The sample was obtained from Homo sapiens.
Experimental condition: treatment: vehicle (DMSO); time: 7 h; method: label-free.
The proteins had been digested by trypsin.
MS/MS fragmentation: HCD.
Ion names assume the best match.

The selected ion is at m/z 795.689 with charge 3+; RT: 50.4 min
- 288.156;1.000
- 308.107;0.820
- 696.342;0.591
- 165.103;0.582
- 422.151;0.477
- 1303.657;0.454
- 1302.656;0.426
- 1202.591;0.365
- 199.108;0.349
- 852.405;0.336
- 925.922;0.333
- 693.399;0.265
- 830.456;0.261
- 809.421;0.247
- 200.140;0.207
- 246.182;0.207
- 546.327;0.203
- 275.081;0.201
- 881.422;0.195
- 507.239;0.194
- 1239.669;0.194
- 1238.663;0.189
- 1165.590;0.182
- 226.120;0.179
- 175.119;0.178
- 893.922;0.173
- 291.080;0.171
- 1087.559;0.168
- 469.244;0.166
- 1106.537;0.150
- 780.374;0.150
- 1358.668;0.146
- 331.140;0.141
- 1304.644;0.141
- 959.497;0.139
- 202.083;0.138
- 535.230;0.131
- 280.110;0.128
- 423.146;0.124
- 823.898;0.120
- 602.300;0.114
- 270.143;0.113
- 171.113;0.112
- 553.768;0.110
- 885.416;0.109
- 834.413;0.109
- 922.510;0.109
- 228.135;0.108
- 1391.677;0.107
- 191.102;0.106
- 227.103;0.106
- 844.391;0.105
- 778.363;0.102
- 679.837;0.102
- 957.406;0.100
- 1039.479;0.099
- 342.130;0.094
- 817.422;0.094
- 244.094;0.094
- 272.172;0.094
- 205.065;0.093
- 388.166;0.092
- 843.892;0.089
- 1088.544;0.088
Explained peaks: 246.182 -> y2 | 546.327 -> y5 | 693.399 -> y6 | 830.456 -> y7 | 959.497 -> y8 | 1087.559 -> y9 | 1202.591 -> y10 | 1358.668 -> y12 | 679.837 -> y12++ | 780.374 -> y14++ | 823.898 -> y15++ | 852.405 -> y16++ | 925.922 -> y17++ | 1039.479 -> y19++ | 308.107 -> b2 | 422.151 -> b3 | 535.230 -> b4 | 843.892 -> y16-NH3++ | 893.922 -> y17-CH4SO++ | 280.110 -> a2 | 507.239 -> a4 | 388.166 -> int. C[Carbamidomethyl]NI | 844.391 -> y16-NH3++ 13C
Best match: FC[Carbamidomethyl]NIM[Oxidation]GSSNGVDQEHFSNVVK 99%
Modifications: carbamidomethylation on C2 and oxidation on M5
Molecular formula: C100H153N29O35S2
Calculated mass: 2384.0525 Da
Intensity explained: 38%
Bonds covered: 14 of 20
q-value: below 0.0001
Protein: Tropomodulin-3 (TMOD3, Q9NYL9)
Protein positions: 149-169
Taxon: Homo sapiens
Measured neutral mass: 2384.045 Da
Residues whose order the peaks leave open: F1-C2, S8-N9, G10-V11, S17-V19, V20-K21